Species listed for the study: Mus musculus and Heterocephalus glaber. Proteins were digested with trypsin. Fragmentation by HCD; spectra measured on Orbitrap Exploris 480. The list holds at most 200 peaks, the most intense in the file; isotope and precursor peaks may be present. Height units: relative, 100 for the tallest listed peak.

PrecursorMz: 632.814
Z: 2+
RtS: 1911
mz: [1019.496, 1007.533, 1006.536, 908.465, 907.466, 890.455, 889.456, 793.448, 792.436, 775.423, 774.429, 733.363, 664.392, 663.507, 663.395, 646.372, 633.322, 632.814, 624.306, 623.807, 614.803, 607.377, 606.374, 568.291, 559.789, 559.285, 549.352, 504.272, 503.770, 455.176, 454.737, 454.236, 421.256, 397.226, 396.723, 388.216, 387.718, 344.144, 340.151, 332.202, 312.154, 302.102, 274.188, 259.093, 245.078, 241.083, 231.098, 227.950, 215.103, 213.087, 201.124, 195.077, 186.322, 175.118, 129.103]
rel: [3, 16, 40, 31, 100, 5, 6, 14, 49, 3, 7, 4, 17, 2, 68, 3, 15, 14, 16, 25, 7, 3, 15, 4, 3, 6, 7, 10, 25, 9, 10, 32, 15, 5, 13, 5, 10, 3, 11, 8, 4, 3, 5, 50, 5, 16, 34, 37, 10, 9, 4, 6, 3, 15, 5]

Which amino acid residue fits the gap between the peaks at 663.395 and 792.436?
With a residue mass of 129.043, glutamate (E) matches the gap of 129.041.

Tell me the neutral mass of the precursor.
Computed: 1263.613 Da. Method: (m/z − 1.00728) × 2.

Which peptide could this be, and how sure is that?
EEVDEGGKFVR
Estimated confidence: secure

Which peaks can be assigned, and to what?
175.12: y_1; 215.10: internal VD; 231.10: a_2; 241.08: b_2-H2O; 245.08: internal DE; 259.09: b_2; 274.19: y_2; 332.20: y_6++; 340.15: b_3-H2O; 344.14: internal EVD; 387.72: y_7-H2O++; 388.22: y_7-H2O++ isotope; 396.72: y_7++; 397.23: y_7++ isotope; 421.26: y_3; 454.24: y_8++; 454.74: y_8++ isotope; 455.18: b_4-H2O; 503.77: y_9++; 504.27: y_9++ isotope; 549.35: y_4; 559.29: y_10-H2O++; 559.79: y_10-H2O++ isotope; 568.29: y_10++; 606.37: y_5; 607.38: y_5 isotope; 623.81: prec-H2O++; 624.31: prec-H2O++ isotope; 632.81: prec++; 633.32: prec++ isotope; 646.37: y_6-NH3; 663.40: y_6; 774.43: y_7-H2O; 792.44: y_7; 889.46: y_8-H2O; 890.46: y_8-H2O isotope; 907.47: y_8; 908.47: y_8 isotope; 1006.54: y_9; 1007.53: y_9 isotope

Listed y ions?
y1, y2, y3, y4, y5, y6, y7, y8, y9 and y10.

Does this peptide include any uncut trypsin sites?
1, namely after K8.